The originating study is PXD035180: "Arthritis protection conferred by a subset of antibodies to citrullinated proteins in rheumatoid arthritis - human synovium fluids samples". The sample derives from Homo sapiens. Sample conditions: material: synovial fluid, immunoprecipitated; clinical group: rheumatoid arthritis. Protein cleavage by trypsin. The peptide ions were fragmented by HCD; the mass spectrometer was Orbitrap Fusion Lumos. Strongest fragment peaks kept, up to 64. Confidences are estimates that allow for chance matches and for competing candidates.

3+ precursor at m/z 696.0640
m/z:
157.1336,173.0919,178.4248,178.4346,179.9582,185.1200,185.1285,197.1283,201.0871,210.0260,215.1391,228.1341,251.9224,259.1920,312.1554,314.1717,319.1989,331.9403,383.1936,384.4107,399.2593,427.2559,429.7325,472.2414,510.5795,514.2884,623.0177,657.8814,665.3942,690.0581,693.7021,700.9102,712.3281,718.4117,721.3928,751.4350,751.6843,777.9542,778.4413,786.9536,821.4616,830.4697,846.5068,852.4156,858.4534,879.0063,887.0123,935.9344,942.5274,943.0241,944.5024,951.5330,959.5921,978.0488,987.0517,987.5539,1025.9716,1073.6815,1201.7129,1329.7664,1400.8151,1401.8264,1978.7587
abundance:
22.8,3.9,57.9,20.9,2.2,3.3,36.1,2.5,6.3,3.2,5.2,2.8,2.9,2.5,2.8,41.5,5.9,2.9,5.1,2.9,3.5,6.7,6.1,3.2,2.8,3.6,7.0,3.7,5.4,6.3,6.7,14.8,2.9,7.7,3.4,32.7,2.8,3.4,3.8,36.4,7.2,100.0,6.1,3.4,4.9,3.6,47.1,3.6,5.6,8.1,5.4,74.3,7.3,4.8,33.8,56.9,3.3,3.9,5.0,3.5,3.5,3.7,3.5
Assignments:
y3 +ATK	319.1989
y7	718.4117
y8 +K	846.5068
y9 +I	959.5921
y11 +EI	1201.7129
y12 +Q	1329.7664
y12^2	665.3942
y13 +A	1400.8151
y13^2	700.9102
y14^2 +T	751.4350
y15^2 +A	786.9536
y16^2 +S	830.4697
y17^2 +L	887.0123
y18^2 +E	951.5330
y19^2 +A	987.0517
b2 +IA	185.1285
b3 +E	314.1717
b4 +L	427.2559
b5 +S	514.2884
y15-18^2	777.9542
y15-17^2	778.4413
y16-18^2	821.4616
y18-18^2	942.5274
y18-17^2	943.0241
y19-18^2	978.0488
a2	157.1336
a4	399.2593
parent-18^3	690.0581
internal AT	173.0919
internal AE	201.0871
y19^2 13C	987.5539
y13 13C	1401.8264
Best hit: IAELSATAQEIIKSQAIATK
How sure: 99%
Modifications: none
Share of listed intensity explained: 76%
Cleavages seen: 13 of 19
Species: Homo sapiens
Observed mass: 2085.170 Da
Residues whose order the peaks leave open: E10-I11, S14-I17, A18-K20